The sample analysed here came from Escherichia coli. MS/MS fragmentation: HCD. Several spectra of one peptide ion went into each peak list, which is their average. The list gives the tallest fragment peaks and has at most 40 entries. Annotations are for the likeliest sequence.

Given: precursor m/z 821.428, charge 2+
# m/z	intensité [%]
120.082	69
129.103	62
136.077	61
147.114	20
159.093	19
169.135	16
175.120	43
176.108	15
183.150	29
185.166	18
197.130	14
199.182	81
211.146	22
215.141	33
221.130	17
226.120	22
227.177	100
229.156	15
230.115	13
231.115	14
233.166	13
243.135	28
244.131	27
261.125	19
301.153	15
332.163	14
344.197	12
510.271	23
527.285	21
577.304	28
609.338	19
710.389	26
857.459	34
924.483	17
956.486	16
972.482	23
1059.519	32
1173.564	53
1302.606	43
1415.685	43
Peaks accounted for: 175.120 y1; 510.271 y4; 609.338 y5; 710.389 y6; 857.459 y7; 972.482 y8; 1059.519 y9; 1173.564 y10; 1302.606 y11; 1415.685 y12; 227.177 b2; 199.182 a2; 215.141 internal LE-CO; 243.135 internal LE; 120.082 imm. F
Peptide matches:
1. ILLENSDFTVTSFR | firm
Modifications: none; Backbone bonds with an ion: 10 of 13